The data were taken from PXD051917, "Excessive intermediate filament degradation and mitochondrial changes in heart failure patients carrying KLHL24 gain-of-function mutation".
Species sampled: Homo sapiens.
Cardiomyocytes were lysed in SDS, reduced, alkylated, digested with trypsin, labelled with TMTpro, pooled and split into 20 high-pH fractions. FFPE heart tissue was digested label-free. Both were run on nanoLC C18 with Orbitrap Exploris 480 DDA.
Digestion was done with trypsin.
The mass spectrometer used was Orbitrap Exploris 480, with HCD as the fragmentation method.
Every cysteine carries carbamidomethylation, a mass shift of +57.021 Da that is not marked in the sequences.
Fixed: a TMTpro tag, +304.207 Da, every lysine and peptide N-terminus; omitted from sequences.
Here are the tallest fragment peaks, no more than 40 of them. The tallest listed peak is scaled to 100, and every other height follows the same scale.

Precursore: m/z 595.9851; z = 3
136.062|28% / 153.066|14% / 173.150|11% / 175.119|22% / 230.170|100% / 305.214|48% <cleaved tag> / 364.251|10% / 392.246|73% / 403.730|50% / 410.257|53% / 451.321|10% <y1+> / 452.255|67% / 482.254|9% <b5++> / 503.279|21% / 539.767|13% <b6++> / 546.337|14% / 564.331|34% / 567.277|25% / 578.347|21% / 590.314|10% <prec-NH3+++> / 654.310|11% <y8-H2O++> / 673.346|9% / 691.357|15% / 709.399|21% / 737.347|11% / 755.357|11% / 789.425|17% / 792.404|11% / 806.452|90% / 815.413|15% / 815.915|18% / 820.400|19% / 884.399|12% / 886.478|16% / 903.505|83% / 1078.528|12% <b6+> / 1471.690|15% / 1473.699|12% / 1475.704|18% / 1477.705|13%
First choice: RQMQDDEQK
Assignment confidence: 0.90
Modified residues: only the fixed ones
Calculated monoisotopic mass: 1784.9336 Da
Mass error: -0.1 ppm
Share of listed intensity explained: 11%
Backbone bonds with an ion: 3 of 8
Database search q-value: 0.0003
Source protein: Paralemmin-1 (PALM, O75781)
Taxon: Homo sapiens
Measured neutral mass: 1784.933 Da
Stretches of unproven order: R1-D5, E7-Q8